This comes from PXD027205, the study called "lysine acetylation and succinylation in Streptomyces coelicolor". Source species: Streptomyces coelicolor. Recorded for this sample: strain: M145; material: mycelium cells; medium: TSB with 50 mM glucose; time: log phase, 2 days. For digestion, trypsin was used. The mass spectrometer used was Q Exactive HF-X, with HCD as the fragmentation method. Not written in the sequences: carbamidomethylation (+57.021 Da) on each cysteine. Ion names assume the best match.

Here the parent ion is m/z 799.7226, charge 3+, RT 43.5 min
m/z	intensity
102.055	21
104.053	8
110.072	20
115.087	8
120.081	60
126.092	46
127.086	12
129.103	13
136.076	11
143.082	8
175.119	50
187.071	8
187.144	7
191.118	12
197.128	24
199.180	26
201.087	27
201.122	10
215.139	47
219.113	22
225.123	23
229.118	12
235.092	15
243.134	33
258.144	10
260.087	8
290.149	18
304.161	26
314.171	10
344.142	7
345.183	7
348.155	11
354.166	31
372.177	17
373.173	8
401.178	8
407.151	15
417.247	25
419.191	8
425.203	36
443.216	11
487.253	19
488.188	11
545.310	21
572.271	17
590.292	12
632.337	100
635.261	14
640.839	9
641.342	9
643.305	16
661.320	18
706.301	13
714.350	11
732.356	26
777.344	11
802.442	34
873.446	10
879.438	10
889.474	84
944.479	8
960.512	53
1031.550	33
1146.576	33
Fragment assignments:
y1: 175.119
y2: 304.161
y3: 417.247
y4: 545.310
y5: 632.337
y6: 802.442
y7: 889.474
y8: 960.512
y9: 1031.550
y10: 1146.576
b2: 243.134
b3: 372.177
b4: 443.216
b6: 661.320
b7: 732.356
b2-H2O: 225.123
b3-H2O: 354.166
b4-H2O: 425.203
b5-H2O: 572.271
b6-H2O: 643.305
b7-H2O: 714.350
a1: 102.055
a2: 215.139
internal AA-CO: 115.087
internal AA: 143.082
internal DA: 187.071
internal AF-CO: 191.118
internal EA: 201.087
internal DL-CO: 201.122
internal AF: 219.113
internal DL: 229.118
internal SK[+42.0106]: 258.144
internal GSD: 260.087
internal AFA: 290.149
internal LEA: 314.171
internal DLD: 344.142
internal EAF: 348.155
internal GSDL: 373.173
internal EAFA: 419.191
F immonium: 120.081
K(ac)-NH3 immonium: 126.092
Candidate: ELEAFAAFGSDLDAASK[+42.0106]SQLER
Match probability: 0.99
Precursor mass error: -1.5 ppm | Explained intensity: 78% | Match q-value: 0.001 | Species: Streptomyces coelicolor | Measured neutral mass: 2396.146 Da